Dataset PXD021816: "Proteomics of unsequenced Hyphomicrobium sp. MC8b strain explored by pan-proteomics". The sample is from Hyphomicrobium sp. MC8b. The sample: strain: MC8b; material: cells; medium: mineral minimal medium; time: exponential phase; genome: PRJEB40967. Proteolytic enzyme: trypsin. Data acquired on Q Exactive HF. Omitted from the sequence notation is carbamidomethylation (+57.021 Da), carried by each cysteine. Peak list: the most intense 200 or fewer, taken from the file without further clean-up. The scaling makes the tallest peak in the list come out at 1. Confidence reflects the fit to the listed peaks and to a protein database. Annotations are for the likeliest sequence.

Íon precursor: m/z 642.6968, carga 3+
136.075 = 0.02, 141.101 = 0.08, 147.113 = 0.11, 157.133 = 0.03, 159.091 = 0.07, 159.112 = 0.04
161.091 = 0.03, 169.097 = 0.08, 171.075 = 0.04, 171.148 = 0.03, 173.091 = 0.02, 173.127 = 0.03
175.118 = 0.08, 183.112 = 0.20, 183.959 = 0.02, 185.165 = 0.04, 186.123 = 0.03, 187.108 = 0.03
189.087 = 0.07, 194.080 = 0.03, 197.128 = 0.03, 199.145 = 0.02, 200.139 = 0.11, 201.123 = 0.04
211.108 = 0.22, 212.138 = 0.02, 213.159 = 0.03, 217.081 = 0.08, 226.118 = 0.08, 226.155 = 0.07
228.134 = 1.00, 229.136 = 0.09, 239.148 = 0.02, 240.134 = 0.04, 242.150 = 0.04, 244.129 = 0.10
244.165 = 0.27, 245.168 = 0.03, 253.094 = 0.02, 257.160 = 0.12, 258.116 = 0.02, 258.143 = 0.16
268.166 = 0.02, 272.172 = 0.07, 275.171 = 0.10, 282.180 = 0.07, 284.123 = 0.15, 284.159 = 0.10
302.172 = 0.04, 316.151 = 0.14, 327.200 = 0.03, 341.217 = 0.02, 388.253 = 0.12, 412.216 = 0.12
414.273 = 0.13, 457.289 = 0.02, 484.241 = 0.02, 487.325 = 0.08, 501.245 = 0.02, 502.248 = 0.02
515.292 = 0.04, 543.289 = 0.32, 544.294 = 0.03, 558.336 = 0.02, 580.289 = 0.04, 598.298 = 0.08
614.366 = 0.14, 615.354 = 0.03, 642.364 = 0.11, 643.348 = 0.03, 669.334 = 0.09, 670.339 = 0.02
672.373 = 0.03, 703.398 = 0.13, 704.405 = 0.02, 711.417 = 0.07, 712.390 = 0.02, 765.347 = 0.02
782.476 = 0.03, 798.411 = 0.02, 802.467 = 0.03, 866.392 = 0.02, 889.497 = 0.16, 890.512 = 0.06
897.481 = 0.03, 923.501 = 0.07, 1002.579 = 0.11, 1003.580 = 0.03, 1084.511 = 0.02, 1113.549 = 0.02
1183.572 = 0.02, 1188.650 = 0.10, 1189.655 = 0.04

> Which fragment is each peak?
141.101 internal PA-CO; 147.113 y1; 159.091 immonium W; 159.112 internal SV-CO; 169.097 internal PA; 173.127 internal LS-CO; 183.112 internal LS-H2O; 185.165 internal VI-CO; 187.108 internal SV; 189.087 internal SE-CO; 197.128 internal VP; 200.139 a2; 201.123 internal LS; 211.108 b2-NH3; 213.159 internal VI; 217.081 internal SE; 228.134 b2; 229.136 b2 M+1; 242.150 internal IQ; 244.129 internal DK; 244.165 y4^2; 257.160 y2-H2O; 258.143 y2-NH3; 268.166 internal VPA; 275.171 y2; 284.123 internal PAD; 316.151 internal VSE; 327.200 b3; 341.217 internal VIQ; 388.253 y3; 412.216 internal PADK; 487.325 y4; 501.245 internal ADKW; 515.292 internal KWLS; 543.289 internal DKWL; 544.294 internal DKWL M+1; 598.298 internal PADKW; 703.398 y6; 704.405 y6 M+1; 802.467 y7; 889.497 y8; 1002.579 y9; 1003.580 y9 M+1; 1188.650 y10; 1189.655 y10 M+1

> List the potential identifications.
LNVPADKWLSVSEVIQK [99%]